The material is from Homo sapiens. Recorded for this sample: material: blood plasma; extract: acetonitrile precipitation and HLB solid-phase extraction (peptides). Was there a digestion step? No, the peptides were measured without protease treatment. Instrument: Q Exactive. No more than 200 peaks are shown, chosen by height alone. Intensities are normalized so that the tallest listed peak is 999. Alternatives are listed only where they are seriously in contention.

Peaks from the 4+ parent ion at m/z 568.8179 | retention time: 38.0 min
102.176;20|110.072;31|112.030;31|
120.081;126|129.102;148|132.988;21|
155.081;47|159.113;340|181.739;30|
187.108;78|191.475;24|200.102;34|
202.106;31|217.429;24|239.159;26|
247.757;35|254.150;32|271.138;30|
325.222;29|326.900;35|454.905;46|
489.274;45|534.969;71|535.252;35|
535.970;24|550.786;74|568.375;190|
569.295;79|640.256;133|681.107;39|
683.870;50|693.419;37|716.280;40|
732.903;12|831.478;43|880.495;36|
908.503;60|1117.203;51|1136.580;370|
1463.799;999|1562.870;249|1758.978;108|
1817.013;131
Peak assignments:
1463.799 → y12
159.113 → a2
1562.870 → y13
120.081 → imm(F)
1758.978 → y15
187.108 → b2
908.503 → y16^2
683.870 → y11^2
155.081 → int GP
831.478 → y14^2
200.102 → int GAA
254.150 → int GPV
110.072 → imm(H)
271.138 → int GAAA
Best match: SVGAAAGPVVPPC(cam)PGRIRHFKV
Confidence: strong
Mods: carbamidomethylation on C13 | Molecular formula: C102H166N32O25S | Error: +0.1 ppm | Intensity explained: 54% | Backbone bonds with an ion: 7 of 21 | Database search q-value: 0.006 | Source protein: Alpha-2-HS-glycoprotein (AHSG, P02765) | Measured neutral mass: 2271.242 Da | Residues whose order the peaks leave open: S1-V2, G3-A6, P12-V22